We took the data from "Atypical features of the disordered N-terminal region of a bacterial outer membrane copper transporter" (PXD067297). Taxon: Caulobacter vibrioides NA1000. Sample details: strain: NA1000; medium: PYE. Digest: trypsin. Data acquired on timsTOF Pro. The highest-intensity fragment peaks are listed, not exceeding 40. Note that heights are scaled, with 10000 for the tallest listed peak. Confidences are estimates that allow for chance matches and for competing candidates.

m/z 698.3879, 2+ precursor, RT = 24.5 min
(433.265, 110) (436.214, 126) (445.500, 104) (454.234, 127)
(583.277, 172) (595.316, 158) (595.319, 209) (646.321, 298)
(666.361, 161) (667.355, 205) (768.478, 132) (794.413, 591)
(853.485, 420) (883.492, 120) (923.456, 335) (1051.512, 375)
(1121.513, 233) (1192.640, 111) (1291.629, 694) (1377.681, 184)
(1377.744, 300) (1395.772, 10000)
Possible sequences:
1) RGEVAGLLGPNGAGK, tentative
Precursor neutral mass: 1394.761 Da
Ions assigned:
| m/z | ion |
|---|---|
| 583.277 | y7-NH3 |
| 666.361 | b7-NH3 |
| 853.485 | b9 |
| 883.492 | y10 |
| 1192.640 | b13 |
| 1395.772 | prec |